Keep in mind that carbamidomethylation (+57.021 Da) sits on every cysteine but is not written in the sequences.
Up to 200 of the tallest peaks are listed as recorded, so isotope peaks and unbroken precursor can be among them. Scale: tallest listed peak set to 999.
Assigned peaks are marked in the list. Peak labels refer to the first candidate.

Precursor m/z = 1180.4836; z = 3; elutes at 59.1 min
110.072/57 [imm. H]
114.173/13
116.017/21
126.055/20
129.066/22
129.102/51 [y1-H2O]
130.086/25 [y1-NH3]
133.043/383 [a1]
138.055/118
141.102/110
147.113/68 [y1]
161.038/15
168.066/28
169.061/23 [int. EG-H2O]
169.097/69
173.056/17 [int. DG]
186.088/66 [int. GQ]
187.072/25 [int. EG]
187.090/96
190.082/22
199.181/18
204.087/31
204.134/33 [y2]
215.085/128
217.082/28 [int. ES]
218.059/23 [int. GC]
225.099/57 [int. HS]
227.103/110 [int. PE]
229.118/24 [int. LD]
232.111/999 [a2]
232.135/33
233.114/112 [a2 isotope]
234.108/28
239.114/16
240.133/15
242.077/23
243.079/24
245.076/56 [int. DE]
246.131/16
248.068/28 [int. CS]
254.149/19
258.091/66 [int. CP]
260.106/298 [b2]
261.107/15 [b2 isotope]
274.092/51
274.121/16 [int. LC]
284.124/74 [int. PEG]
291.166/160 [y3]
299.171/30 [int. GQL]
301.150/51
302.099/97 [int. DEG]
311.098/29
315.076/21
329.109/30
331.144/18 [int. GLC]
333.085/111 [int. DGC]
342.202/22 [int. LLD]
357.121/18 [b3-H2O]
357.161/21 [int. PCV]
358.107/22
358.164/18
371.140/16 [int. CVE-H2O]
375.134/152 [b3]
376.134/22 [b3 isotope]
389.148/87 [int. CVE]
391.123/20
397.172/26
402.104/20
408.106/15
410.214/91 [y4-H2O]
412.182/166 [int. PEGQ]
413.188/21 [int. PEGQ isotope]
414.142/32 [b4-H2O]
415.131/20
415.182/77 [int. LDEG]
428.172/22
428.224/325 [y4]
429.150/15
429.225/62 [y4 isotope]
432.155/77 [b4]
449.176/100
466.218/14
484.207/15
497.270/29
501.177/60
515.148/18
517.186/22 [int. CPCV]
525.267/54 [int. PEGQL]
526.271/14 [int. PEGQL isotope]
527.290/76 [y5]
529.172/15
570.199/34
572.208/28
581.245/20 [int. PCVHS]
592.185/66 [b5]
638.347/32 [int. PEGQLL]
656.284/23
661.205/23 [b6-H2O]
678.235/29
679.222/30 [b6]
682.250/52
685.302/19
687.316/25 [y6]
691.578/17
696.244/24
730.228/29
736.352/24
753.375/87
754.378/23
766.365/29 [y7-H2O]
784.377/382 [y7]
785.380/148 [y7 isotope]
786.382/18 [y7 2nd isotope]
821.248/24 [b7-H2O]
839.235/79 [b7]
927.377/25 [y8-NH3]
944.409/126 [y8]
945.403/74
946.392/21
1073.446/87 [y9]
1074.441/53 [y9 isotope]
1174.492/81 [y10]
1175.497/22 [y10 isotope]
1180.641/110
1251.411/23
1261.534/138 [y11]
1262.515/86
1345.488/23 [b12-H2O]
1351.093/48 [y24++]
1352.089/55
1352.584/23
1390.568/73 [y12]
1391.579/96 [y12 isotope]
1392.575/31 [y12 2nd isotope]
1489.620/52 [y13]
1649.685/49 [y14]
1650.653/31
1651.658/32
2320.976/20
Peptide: CVDGCSCPEGQLLDEGLCVESTECPCVHSGK
Posterior probability: 0.99
Next best: none found
Modified residues: only the fixed ones
Chemical formula: C139H223N41O55S6
Monoisotopic mass: 3538.4237 Da
Precursor mass error: +1.5 ppm
Protein match: von Willebrand factor (VWF, P04275)
Location: 325-355
Protein's organism: Homo sapiens
Observed mass: 3538.429 Da

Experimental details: The sample comes from Homo sapiens. The study builds an MRM assay for cytokines and chemokines secreted by primary human umbilical vein endothelial cells. This dataset holds the shotgun secretome profiles of untreated cells: three biological replicates, each measured twice. The sample: strain: HUVEC (primary human umbilical vein endothelial cells); treatment: untreated; method: shotgun LC-MS/MS, Q Exactive. The protease used was trypsin. Peptide fragmentation: HCD.